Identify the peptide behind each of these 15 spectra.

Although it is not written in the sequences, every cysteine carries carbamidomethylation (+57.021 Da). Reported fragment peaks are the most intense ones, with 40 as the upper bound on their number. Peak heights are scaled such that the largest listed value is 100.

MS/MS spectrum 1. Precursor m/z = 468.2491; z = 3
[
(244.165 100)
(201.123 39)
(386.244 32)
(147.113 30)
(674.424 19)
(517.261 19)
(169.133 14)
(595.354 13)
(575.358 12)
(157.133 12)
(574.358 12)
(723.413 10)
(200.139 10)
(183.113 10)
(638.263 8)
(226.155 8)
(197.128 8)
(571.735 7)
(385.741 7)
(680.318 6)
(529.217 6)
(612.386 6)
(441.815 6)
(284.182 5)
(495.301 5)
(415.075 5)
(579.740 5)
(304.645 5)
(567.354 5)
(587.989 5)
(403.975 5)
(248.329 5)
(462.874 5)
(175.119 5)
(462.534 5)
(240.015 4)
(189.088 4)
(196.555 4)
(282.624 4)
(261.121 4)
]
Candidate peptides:
- DLRPLQYSADPK - 90%
Share of listed intensity explained: 49%
Ions assigned:
[
(244.165 100) "y2"
(201.123 39) "a2"
(386.244 32) "?"
(147.113 30) "y1"
(674.424 19) "?"
(517.261 19) "y5"
(169.133 14) "?"
(595.354 13) "b5"
(575.358 12) "?"
(157.133 12) "?"
(574.358 12) "?"
(723.413 10) "b6"
(200.139 10) "?"
(183.113 10) "?"
(638.263 8) "?"
(226.155 8) "y2-H2O"
(197.128 8) "?"
(571.735 7) "?"
(385.741 7) "?"
(680.318 6) "y6"
(529.217 6) "?"
(612.386 6) "?"
(441.815 6) "?"
(284.182 5) "?"
(495.301 5) "RPLQ internal"
(415.075 5) "?"
(579.740 5) "?"
(304.645 5) "?"
(567.354 5) "?"
(587.989 5) "?"
(403.975 5) "?"
(248.329 5) "?"
(462.874 5) "?"
(175.119 5) "?"
(462.534 5) "?"
(240.015 4) "?"
(189.088 4) "?"
(196.555 4) "?"
(282.624 4) "?"
(261.121 4) "?"
]

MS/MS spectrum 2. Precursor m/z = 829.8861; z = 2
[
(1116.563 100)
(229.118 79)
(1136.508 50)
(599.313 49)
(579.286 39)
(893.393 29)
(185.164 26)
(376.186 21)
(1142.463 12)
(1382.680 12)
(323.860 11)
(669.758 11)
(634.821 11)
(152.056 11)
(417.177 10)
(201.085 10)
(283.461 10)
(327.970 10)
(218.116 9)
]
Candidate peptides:
- VEFFGSVTGDNQSSGK - 90%
Share of listed intensity explained: 35%
Ions assigned:
[
(1116.563 100) "?"
(229.118 79) "b2"
(1136.508 50) "y12"
(599.313 49) "?"
(579.286 39) "?"
(893.393 29) "y9"
(185.164 26) "?"
(376.186 21) "b3"
(1142.463 12) "?"
(1382.680 12) "?"
(323.860 11) "?"
(669.758 11) "?"
(634.821 11) "?"
(152.056 11) "?"
(417.177 10) "?"
(201.085 10) "?"
(283.461 10) "?"
(327.970 10) "?"
(218.116 9) "?"
]

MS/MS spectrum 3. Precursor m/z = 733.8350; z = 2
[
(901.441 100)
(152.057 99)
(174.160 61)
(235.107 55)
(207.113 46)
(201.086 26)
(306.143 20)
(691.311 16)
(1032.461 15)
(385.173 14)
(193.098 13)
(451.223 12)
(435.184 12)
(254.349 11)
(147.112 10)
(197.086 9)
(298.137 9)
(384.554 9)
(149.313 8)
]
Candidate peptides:
- YAAEMPIDENWK - 99%
Share of listed intensity explained: 55%
Ions assigned:
[
(901.441 100) "y7"
(152.057 99) "?"
(174.160 61) "?"
(235.107 55) "b2"
(207.113 46) "a2"
(201.086 26) "AE internal"
(306.143 20) "b3"
(691.311 16) "y5"
(1032.461 15) "?"
(385.173 14) "?"
(193.098 13) "?"
(451.223 12) "y7++"
(435.184 12) "b4"
(254.349 11) "?"
(147.112 10) "y1"
(197.086 9) "?"
(298.137 9) "?"
(384.554 9) "?"
(149.313 8) "?"
]

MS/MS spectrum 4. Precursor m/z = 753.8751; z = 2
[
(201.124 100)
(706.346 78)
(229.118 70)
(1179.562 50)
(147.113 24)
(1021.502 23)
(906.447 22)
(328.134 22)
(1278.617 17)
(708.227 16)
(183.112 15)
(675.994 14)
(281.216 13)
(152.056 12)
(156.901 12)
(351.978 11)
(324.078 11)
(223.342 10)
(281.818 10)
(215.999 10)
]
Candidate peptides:
- EVVGTDSITGGSAWK - 90%
Share of listed intensity explained: 67%
Ions assigned:
[
(201.124 100) "a2"
(706.346 78) "y7"
(229.118 70) "b2"
(1179.562 50) "y12"
(147.113 24) "y1"
(1021.502 23) "y10"
(906.447 22) "?"
(328.134 22) "?"
(1278.617 17) "y13"
(708.227 16) "?"
(183.112 15) "?"
(675.994 14) "?"
(281.216 13) "?"
(152.056 12) "?"
(156.901 12) "?"
(351.978 11) "?"
(324.078 11) "?"
(223.342 10) "?"
(281.818 10) "?"
(215.999 10) "?"
]

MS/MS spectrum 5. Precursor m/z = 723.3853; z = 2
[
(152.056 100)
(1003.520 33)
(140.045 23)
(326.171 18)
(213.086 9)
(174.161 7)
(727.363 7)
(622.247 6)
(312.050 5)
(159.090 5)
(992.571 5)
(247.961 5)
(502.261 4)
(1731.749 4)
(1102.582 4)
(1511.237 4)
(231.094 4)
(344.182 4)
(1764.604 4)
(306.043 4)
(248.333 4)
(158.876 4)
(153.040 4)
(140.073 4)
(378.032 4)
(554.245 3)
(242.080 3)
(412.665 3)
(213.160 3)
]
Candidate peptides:
- ETLVYLTHLDNK - 90%
Share of listed intensity explained: 29%
Ions assigned:
[
(152.056 100) "?"
(1003.520 33) "y8"
(140.045 23) "?"
(326.171 18) "b3-H2O"
(213.086 9) "b2-H2O"
(174.161 7) "?"
(727.363 7) "y6"
(622.247 6) "?"
(312.050 5) "?"
(159.090 5) "?"
(992.571 5) "?"
(247.961 5) "?"
(502.261 4) "y8++"
(1731.749 4) "?"
(1102.582 4) "y9"
(1511.237 4) "?"
(231.094 4) "b2"
(344.182 4) "b3"
(1764.604 4) "?"
(306.043 4) "?"
(248.333 4) "?"
(158.876 4) "?"
(153.040 4) "?"
(140.073 4) "?"
(378.032 4) "?"
(554.245 3) "?"
(242.080 3) "?"
(412.665 3) "?"
(213.160 3) "?"
]

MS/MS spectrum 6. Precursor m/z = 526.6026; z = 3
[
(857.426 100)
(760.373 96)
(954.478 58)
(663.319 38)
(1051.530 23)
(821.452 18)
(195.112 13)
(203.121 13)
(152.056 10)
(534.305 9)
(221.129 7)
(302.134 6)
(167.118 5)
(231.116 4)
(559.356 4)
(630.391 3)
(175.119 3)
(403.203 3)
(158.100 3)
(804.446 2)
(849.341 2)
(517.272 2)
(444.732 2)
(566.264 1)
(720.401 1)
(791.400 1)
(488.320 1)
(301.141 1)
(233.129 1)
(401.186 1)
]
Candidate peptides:
- ETDREAM[+15.9949]VAALVTR - 90%
Share of listed intensity explained: 3%
Ions assigned:
[
(857.426 100) "?"
(760.373 96) "?"
(954.478 58) "?"
(663.319 38) "?"
(1051.530 23) "?"
(821.452 18) "?"
(195.112 13) "?"
(203.121 13) "?"
(152.056 10) "?"
(534.305 9) "?"
(221.129 7) "?"
(302.134 6) "?"
(167.118 5) "?"
(231.116 4) "?"
(559.356 4) "y5"
(630.391 3) "y6"
(175.119 3) "y1"
(403.203 3) "?"
(158.100 3) "?"
(804.446 2) "?"
(849.341 2) "b7"
(517.272 2) "?"
(444.732 2) "?"
(566.264 1) "?"
(720.401 1) "?"
(791.400 1) "?"
(488.320 1) "y4"
(301.141 1) "?"
(233.129 1) "?"
(401.186 1) "?"
]

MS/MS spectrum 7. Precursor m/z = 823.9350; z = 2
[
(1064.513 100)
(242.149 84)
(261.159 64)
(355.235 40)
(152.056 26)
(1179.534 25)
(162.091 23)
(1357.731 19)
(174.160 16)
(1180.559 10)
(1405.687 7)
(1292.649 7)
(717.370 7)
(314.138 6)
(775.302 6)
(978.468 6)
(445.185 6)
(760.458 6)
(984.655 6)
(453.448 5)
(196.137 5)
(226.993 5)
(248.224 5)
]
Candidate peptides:
- LQLIDPYSPVSVCR - 90%
Share of listed intensity explained: 56%
Ions assigned:
[
(1064.513 100) "y9"
(242.149 84) "b2"
(261.159 64) "?"
(355.235 40) "b3"
(152.056 26) "?"
(1179.534 25) "y10"
(162.091 23) "?"
(1357.731 19) "?"
(174.160 16) "?"
(1180.559 10) "?"
(1405.687 7) "y12"
(1292.649 7) "y11"
(717.370 7) "y6"
(314.138 6) "?"
(775.302 6) "?"
(978.468 6) "?"
(445.185 6) "?"
(760.458 6) "?"
(984.655 6) "?"
(453.448 5) "?"
(196.137 5) "?"
(226.993 5) "?"
(248.224 5) "?"
]

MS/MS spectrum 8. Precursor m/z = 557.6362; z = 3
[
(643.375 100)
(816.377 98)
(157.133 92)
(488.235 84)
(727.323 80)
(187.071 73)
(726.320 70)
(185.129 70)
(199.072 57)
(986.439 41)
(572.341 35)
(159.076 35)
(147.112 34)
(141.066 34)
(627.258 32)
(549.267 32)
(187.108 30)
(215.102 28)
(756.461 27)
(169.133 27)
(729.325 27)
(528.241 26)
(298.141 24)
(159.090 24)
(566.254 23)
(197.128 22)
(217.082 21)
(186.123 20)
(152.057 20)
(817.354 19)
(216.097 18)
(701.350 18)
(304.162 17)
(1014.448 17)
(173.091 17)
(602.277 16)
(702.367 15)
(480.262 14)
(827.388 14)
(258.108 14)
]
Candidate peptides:
- KTTAAVALVDVNPEDK - 99%
Share of listed intensity explained: 28%
Ions assigned:
[
(643.375 100) "b7"
(816.377 98) "y7"
(157.133 92) "?"
(488.235 84) "y4"
(727.323 80) "?"
(187.071 73) "?"
(726.320 70) "?"
(185.129 70) "?"
(199.072 57) "?"
(986.439 41) "?"
(572.341 35) "b6"
(159.076 35) "?"
(147.112 34) "y1"
(141.066 34) "?"
(627.258 32) "?"
(549.267 32) "?"
(187.108 30) "?"
(215.102 28) "?"
(756.461 27) "b8"
(169.133 27) "?"
(729.325 27) "?"
(528.241 26) "?"
(298.141 24) "?"
(159.090 24) "?"
(566.254 23) "?"
(197.128 22) "?"
(217.082 21) "?"
(186.123 20) "?"
(152.057 20) "?"
(817.354 19) "?"
(216.097 18) "?"
(701.350 18) "y6"
(304.162 17) "?"
(1014.448 17) "?"
(173.091 17) "?"
(602.277 16) "y5"
(702.367 15) "?"
(480.262 14) "?"
(827.388 14) "?"
(258.108 14) "?"
]

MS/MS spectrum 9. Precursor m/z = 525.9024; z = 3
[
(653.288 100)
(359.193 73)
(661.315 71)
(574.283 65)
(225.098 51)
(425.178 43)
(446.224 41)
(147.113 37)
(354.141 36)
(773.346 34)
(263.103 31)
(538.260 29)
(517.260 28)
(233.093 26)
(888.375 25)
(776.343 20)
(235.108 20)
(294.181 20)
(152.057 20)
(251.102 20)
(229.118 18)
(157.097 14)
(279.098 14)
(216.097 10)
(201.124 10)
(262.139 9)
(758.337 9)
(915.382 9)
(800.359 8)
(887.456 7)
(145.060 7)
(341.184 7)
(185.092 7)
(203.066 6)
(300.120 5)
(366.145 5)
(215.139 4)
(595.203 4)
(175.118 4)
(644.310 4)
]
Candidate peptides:
- SHEALDFDSGASPDK - 99%
Share of listed intensity explained: 80%
Ions assigned:
[
(653.288 100) "b6"
(359.193 73) "y3"
(661.315 71) "y7"
(574.283 65) "y6"
(225.098 51) "b2"
(425.178 43) "b4"
(446.224 41) "y4"
(147.113 37) "y1"
(354.141 36) "b3"
(773.346 34) "?"
(263.103 31) "DF internal"
(538.260 29) "b5"
(517.260 28) "y5"
(233.093 26) "?"
(888.375 25) "?"
(776.343 20) "y8"
(235.108 20) "DF-CO internal"
(294.181 20) "?"
(152.057 20) "?"
(251.102 20) "?"
(229.118 18) "LD internal"
(157.097 14) "SP-CO internal"
(279.098 14) "?"
(216.097 10) "SGA internal"
(201.124 10) "LD-CO internal"
(262.139 9) "y2"
(758.337 9) "y8-H2O"
(915.382 9) "b8"
(800.359 8) "b7"
(887.456 7) "?"
(145.060 7) "SG internal"
(341.184 7) "y3-H2O"
(185.092 7) "SP internal"
(203.066 6) "DS internal"
(300.120 5) "SPD internal"
(366.145 5) "?"
(215.139 4) "?"
(595.203 4) "?"
(175.118 4) "?"
(644.310 4) "?"
]

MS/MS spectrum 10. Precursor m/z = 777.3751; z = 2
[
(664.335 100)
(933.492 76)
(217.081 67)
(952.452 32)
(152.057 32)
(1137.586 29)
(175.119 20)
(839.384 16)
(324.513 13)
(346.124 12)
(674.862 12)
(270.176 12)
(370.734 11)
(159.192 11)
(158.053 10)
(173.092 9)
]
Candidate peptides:
- SEEAGFTSTVEQLR - 90%
Share of listed intensity explained: 44%
Ions assigned:
[
(664.335 100) "?"
(933.492 76) "y8"
(217.081 67) "b2"
(952.452 32) "?"
(152.057 32) "?"
(1137.586 29) "y10"
(175.119 20) "y1"
(839.384 16) "?"
(324.513 13) "?"
(346.124 12) "b3"
(674.862 12) "?"
(270.176 12) "?"
(370.734 11) "?"
(159.192 11) "?"
(158.053 10) "?"
(173.092 9) "?"
]

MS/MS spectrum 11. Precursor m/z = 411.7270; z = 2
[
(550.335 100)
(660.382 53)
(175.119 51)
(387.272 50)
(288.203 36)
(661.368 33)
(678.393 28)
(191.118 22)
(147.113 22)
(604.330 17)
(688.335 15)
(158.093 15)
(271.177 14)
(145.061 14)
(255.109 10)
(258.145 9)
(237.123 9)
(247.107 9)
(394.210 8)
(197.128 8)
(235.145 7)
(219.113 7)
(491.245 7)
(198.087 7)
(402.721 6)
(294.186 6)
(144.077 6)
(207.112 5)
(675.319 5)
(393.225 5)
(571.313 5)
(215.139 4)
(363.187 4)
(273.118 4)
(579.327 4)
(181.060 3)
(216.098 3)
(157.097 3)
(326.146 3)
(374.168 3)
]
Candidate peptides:
- GSQYVLR - 99%
Share of listed intensity explained: 60%
Ions assigned:
[
(550.335 100) "y4"
(660.382 53) "?"
(175.119 51) "y1"
(387.272 50) "y3"
(288.203 36) "y2"
(661.368 33) "y5-NH3"
(678.393 28) "y5"
(191.118 22) "?"
(147.113 22) "?"
(604.330 17) "?"
(688.335 15) "?"
(158.093 15) "y1-NH3"
(271.177 14) "y2-NH3"
(145.061 14) "b2"
(255.109 10) "b3-H2O"
(258.145 9) "?"
(237.123 9) "?"
(247.107 9) "?"
(394.210 8) "?"
(197.128 8) "?"
(235.145 7) "?"
(219.113 7) "?"
(491.245 7) "?"
(198.087 7) "SQ-H2O internal"
(402.721 6) "parent-H2O++"
(294.186 6) "?"
(144.077 6) "?"
(207.112 5) "?"
(675.319 5) "?"
(393.225 5) "?"
(571.313 5) "?"
(215.139 4) "?"
(363.187 4) "?"
(273.118 4) "b3"
(579.327 4) "?"
(181.060 3) "?"
(216.098 3) "SQ internal"
(157.097 3) "?"
(326.146 3) "?"
(374.168 3) "?"
]

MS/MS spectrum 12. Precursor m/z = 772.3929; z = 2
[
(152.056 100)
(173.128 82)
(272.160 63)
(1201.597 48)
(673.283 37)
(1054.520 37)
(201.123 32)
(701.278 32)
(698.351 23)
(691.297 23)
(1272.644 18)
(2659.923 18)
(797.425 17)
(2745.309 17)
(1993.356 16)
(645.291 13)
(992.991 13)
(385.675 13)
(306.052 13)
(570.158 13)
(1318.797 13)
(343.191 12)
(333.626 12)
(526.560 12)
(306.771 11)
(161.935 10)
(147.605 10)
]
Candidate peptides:
- SIAAFEQVFEQFK - 99%
Share of listed intensity explained: 47%
Ions assigned:
[
(152.056 100) "?"
(173.128 82) "a2"
(272.160 63) "b3"
(1201.597 48) "y9"
(673.283 37) "?"
(1054.520 37) "y8"
(201.123 32) "b2"
(701.278 32) "?"
(698.351 23) "y5"
(691.297 23) "?"
(1272.644 18) "y10"
(2659.923 18) "?"
(797.425 17) "y6"
(2745.309 17) "?"
(1993.356 16) "?"
(645.291 13) "?"
(992.991 13) "?"
(385.675 13) "?"
(306.052 13) "?"
(570.158 13) "?"
(1318.797 13) "?"
(343.191 12) "b4"
(333.626 12) "?"
(526.560 12) "?"
(306.771 11) "?"
(161.935 10) "?"
(147.605 10) "?"
]

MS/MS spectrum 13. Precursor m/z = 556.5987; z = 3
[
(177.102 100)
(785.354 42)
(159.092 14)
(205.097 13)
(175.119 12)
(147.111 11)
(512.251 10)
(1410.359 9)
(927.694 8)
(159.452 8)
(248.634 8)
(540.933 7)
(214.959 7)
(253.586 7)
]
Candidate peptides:
- GFGFVDFISADEAHR - 90%
Share of listed intensity explained: 69%
Ions assigned:
[
(177.102 100) "a2"
(785.354 42) "y7"
(159.092 14) "?"
(205.097 13) "b2"
(175.119 12) "y1"
(147.111 11) "?"
(512.251 10) "y4"
(1410.359 9) "?"
(927.694 8) "?"
(159.452 8) "?"
(248.634 8) "?"
(540.933 7) "?"
(214.959 7) "?"
(253.586 7) "?"
]

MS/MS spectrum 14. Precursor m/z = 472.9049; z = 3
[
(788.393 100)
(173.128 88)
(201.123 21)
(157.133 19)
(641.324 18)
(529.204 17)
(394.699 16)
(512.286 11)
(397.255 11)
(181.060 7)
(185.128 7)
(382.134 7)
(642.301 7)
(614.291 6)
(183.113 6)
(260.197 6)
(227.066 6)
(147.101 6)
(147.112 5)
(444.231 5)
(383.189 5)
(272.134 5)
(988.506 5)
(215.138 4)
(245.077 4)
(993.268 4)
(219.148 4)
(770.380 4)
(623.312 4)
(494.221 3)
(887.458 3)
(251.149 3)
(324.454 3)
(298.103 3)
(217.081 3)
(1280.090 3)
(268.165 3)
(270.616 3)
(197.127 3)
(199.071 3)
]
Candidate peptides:
- EDALTVFEDHIK - 99%
Share of listed intensity explained: 86%
Ions assigned:
[
(788.393 100) "y6"
(173.128 88) "TV-CO internal"
(201.123 21) "TV internal"
(157.133 19) "AL-CO internal"
(641.324 18) "y5"
(529.204 17) "FEDH internal"
(394.699 16) "y6++"
(512.286 11) "y4"
(397.255 11) "y3"
(181.060 7) "?"
(185.128 7) "AL internal"
(382.134 7) "EDH internal"
(642.301 7) "?"
(614.291 6) "?"
(183.113 6) "TV-H2O internal"
(260.197 6) "y2"
(227.066 6) "b2-H2O"
(147.101 6) "?"
(147.112 5) "y1"
(444.231 5) "y7++"
(383.189 5) "?"
(272.134 5) "?"
(988.506 5) "y8"
(215.138 4) "LT internal"
(245.077 4) "b2"
(993.268 4) "?"
(219.148 4) "?"
(770.380 4) "y6-H2O"
(623.312 4) "y5-H2O"
(494.221 3) "?"
(887.458 3) "y7"
(251.149 3) "HI internal"
(324.454 3) "?"
(298.103 3) "b3-H2O"
(217.081 3) "a2"
(1280.090 3) "?"
(268.165 3) "?"
(270.616 3) "?"
(197.127 3) "LT-H2O internal"
(199.071 3) "?"
]

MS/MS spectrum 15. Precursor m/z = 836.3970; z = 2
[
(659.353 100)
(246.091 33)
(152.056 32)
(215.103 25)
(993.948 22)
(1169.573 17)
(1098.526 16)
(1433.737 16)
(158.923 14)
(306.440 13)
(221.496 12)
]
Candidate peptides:
- NMSAVAEYFPGGIMGK - 90%
Share of listed intensity explained: 55%
Ions assigned:
[
(659.353 100) "y7"
(246.091 33) "b2"
(152.056 32) "?"
(215.103 25) "?"
(993.948 22) "?"
(1169.573 17) "y11"
(1098.526 16) "y10"
(1433.737 16) "?"
(158.923 14) "?"
(306.440 13) "?"
(221.496 12) "?"
]

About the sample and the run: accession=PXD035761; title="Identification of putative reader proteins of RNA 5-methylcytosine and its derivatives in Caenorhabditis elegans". This sample is of Caenorhabditis elegans origin. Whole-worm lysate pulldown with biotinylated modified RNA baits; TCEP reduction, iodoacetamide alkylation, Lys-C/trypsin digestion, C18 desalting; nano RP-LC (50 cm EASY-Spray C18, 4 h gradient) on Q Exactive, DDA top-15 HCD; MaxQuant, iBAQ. Protease used: trypsin. The experiment used Q Exactive as its mass spectrometer. Note that fragments of known charge are reported as if singly charged.